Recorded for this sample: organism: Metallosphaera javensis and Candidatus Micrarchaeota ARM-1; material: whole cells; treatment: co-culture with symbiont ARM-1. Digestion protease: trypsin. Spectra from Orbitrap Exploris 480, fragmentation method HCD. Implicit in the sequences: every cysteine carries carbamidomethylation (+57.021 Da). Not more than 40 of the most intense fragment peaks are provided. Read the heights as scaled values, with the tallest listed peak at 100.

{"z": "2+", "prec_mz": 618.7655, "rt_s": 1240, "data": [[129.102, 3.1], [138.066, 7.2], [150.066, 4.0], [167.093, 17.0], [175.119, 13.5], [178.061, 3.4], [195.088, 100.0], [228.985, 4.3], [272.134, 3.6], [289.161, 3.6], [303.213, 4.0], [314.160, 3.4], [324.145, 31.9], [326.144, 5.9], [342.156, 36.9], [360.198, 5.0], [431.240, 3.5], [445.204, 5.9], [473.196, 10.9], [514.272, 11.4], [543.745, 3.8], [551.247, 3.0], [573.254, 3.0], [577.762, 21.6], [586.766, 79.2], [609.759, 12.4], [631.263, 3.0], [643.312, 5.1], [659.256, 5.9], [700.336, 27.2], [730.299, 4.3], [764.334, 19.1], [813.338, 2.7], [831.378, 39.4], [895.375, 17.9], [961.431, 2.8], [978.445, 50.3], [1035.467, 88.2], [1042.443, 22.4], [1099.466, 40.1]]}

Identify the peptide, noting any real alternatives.
HGFMGESMANR
Match confidence: 0.99
Also possible: -

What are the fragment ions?
175.119: y(1), 289.161: y(2), 360.198: y(3), 764.334: y(7), 895.375: y(8), 1042.443: y(9), 1099.466: y(10), 195.088: b(2), 342.156: b(3), 473.196: b(4), 659.256: b(6), 272.134: y(2)-17, 324.145: b(3)-18, 167.093: a(2), 314.160: a(3), 445.204: a(4), 631.263: a(6), 609.759: precursor-18^2

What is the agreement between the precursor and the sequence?
By calculation the m/z is 618.7661, which means an error of -0.9 ppm.